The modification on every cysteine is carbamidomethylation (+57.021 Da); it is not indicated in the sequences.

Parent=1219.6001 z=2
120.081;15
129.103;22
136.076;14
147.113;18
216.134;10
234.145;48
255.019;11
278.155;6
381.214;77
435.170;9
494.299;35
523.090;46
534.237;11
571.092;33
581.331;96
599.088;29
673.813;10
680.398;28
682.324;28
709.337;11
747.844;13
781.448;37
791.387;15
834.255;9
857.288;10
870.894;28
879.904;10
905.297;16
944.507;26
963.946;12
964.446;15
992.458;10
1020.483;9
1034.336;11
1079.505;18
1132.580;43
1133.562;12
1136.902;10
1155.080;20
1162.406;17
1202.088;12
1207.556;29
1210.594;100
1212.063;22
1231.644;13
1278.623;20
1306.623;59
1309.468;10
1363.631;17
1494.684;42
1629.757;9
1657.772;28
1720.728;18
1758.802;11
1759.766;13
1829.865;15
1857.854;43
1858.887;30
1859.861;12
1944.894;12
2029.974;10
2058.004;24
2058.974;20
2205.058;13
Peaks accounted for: y1 +K at 147.113, y2 +S at 234.145, y3 +F at 381.214, y4 +L at 494.299, y5 +S at 581.331, y6 +V at 680.398, y7 +T at 781.448, y8 +Y at 944.507, y10 +GM at 1132.580, y11 +V at 1231.644, y21^2 at 1155.080, b7 at 791.387, b9 +NS at 992.458, b10 +S at 1079.505, b11 +Q at 1207.556, b12 +V at 1306.623, b13 +G at 1363.631, b13^2 at 682.324, b14 +M at 1494.684, b14^2 at 747.844, b15 +Y at 1657.772, b16 +T at 1758.802, b16^2 at 879.904, b17 +V at 1857.854, b18 +S at 1944.894, b19 +L at 2058.004, b20 +F at 2205.058, y1-18 at 129.103, y2-18 at 216.134, b13-17^2 at 673.813, b16-18^2 at 870.894, b18-18^2 at 963.946, b18-17^2 at 964.446, b19-18^2 at 1020.483, a12 at 1278.623, a15 at 1629.757, a17 at 1829.865, precursor-18^2 at 1210.594, imm F at 120.081, imm Y at 136.076
Candidates, best first:
1. EGAFMVRNSSQVGMYTVSLFSK, 0.99
Modifications: none | Calculated mass: 2437.1770 Da | Error: +3.5 ppm | Share of listed intensity explained: 74% | Source protein: Cytoplasmic tyrosine-protein kinase BMX (BMX, P51813) | Protein positions: 316-337 | Taxon: Homo sapiens | Order not fixed by the main ion series: G2-R7, N8-S9

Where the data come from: The sample analysed here came from Homo sapiens. Proteins were digested with trypsin. The data were collected using HCD fragmentation.